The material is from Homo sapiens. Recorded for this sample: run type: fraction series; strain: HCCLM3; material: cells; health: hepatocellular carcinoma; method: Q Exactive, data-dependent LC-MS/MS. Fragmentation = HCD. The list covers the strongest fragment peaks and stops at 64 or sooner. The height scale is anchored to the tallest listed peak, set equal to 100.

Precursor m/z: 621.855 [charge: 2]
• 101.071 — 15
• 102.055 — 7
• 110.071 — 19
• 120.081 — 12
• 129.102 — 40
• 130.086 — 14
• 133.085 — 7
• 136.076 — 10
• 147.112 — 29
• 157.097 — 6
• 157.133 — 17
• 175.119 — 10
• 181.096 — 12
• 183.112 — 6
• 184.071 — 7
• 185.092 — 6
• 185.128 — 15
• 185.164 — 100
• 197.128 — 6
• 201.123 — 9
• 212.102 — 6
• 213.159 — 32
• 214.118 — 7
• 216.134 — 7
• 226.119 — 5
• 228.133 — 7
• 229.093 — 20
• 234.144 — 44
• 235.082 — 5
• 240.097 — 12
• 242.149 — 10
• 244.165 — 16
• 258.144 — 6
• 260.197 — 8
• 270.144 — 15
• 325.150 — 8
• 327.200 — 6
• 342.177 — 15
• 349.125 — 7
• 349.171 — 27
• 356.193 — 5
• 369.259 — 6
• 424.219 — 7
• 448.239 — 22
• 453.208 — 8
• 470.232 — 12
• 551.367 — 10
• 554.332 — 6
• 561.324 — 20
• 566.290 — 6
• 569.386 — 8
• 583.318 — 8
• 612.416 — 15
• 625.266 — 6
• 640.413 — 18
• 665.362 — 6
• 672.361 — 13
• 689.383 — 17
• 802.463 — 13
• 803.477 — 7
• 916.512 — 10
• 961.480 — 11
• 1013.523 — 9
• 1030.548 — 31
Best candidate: LVNNLQIVDSK
Match probability: 0.99
Calculated mass: 1241.6980 Da; Intensity explained: 62%; Bonds covered: 9 of 10; Precursor neutral mass: 1241.695 Da; Stretches of unproven order: L1-V2
Annotated peaks: y1 (147.11); y2 (234.14); y3 (349.17); y4 (448.24); y5 (561.32); y6 (689.38); y7 (802.46); y8 (916.51); y9 (1030.55); b2 (213.16); b3 (327.20); b5 (554.33); y1-H2O (129.10); y1-NH3 (130.09); y2-H2O (216.13); y6-NH3 (672.36); y9-NH3 (1013.52); b4-NH3 (424.22); b6-NH3 (665.36); a2 (185.16); internal VN (214.12); internal NL (228.13); internal NN (229.09); internal LQ (242.15); internal NNL (342.18); internal NLQ (356.19); internal NNLQ (470.23); imm Q (101.07)